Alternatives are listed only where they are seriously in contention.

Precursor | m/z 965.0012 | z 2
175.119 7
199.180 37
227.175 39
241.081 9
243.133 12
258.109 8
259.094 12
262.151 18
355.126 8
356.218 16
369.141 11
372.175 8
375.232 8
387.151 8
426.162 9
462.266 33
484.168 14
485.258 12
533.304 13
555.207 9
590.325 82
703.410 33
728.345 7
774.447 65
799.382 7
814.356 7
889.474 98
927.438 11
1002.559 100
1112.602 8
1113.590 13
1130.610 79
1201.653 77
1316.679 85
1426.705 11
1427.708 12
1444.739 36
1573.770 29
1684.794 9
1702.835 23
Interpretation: ILEEQDAQLDALGASISR
Probability correct: 99%
Formula: C81H137N23O31 | Mass error: +1.4 ppm | Intensity explained: 94% | Backbone bonds with an ion: 16 of 17 | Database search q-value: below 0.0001 | Observed mass: 1927.988 Da | Stretches of unproven order: none
Fragment annotation: 175.119 y1; 262.151 y2; 375.232 y3; 462.266 y4; 533.304 y5; 590.325 y6; 703.410 y7; 774.447 y8; 889.474 y9; 1002.559 y10; 1130.610 y11; 1201.653 y12; 1316.679 y13; 1444.739 y14; 1573.770 y15; 1702.835 y16; 227.175 b2; 356.218 b3; 485.258 b4; 728.345 b6; 799.382 b7; 927.438 b8; 1112.602 y11-H2O; 1113.590 y11-NH3; 1427.708 y14-NH3; 199.180 a2; 241.081 EE-H2O internal; 243.133 LE internal; 258.109 EQ internal; 259.094 EE internal; 369.141 EEQ-H2O internal; 372.175 LEE internal; 387.151 EEQ internal

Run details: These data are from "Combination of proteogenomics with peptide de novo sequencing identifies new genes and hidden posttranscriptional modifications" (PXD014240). The material is from Sordaria macrospora. Conditions of this sample: strain: R19027 (wild type); genotype: wild type; genome: PRJNA391581; material: mycelium; time: 7 days; medium: BMM liquid medium; method: trypsin digestion, pH 8. enzyme=trypsin.